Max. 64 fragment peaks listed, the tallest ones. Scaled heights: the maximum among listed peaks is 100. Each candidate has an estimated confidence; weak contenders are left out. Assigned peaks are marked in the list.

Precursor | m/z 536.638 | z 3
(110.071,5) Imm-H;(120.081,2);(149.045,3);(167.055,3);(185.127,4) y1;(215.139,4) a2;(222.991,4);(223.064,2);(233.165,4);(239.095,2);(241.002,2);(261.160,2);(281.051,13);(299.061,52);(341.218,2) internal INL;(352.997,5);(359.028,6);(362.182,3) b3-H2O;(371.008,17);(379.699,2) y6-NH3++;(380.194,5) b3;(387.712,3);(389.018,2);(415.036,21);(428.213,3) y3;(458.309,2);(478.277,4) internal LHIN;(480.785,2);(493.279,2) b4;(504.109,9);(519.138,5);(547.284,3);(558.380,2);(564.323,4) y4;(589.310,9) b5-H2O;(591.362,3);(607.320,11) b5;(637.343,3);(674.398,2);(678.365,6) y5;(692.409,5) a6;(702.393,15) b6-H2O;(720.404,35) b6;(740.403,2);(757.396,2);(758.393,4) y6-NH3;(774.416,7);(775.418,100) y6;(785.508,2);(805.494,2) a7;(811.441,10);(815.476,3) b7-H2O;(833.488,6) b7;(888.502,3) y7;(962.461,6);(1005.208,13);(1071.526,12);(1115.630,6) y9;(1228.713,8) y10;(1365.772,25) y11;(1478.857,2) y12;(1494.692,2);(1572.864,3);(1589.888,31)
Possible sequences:
1. ELHINLIPNK[Label:13C(6)15N(2)]QDR[Label:13C(6)15N(4)]	99%
Modified residues: a heavy SILAC label on K10 and a heavy SILAC label on R13
Calculated mass: 1606.8910 Da
Bonds covered: 11 of 12
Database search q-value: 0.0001
Organism: Homo sapiens

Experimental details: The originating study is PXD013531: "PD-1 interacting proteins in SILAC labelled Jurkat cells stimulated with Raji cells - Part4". The sample was sourced from Homo sapiens. The sample: strain: Jurkat T cells with heavy-labelled Raji B cells; material: PD-1-OST affinity-purified complexes from cell lysate; extract: Strep-Tactin affinity purification. Digestion protease: trypsin. The data come from Orbitrap Fusion Lumos. The peak lists were processed by MaxQuant, which moves fragments of known charge to their 1+ m/z.